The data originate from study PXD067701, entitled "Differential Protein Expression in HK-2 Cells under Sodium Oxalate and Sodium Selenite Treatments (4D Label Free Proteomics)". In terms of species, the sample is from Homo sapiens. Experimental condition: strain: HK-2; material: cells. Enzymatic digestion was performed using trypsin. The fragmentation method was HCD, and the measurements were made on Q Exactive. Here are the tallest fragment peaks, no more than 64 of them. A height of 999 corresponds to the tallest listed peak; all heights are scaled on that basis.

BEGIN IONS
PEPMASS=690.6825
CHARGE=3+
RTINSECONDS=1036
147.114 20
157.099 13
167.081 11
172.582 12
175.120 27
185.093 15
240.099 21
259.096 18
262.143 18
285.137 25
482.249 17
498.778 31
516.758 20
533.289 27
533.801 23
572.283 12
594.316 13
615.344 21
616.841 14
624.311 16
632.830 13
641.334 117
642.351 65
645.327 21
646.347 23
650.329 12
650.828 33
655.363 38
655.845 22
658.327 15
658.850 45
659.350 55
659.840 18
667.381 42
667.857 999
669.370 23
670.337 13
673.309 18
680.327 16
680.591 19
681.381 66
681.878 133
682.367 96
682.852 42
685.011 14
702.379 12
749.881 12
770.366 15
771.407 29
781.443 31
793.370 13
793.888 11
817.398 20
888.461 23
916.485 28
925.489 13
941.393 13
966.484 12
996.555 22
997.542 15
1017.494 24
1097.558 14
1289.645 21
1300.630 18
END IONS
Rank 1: SPTAQSPTPSVEADSPDQKK, probability 90%
Chemical formula: C86H140N24O35; Calculated monoisotopic mass: 2068.9913 Da; Cleavages seen: 8 of 19; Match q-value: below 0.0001; Species: Homo sapiens; Observed mass: 2069.026 Da; Order not shown by the fragments: S1-P2, T3-S6, P7-T8, P9-V11, E12-A13, P16-K19
Annotation: y1 (147.114), a2 (157.099), b2-H2O (167.081), b2 (185.093), y5 (615.344), y12++ (650.828), y6 (702.379), y14++ (749.881), b8 (770.366), y7 (817.398), y9 (1017.494), y12 (1300.630)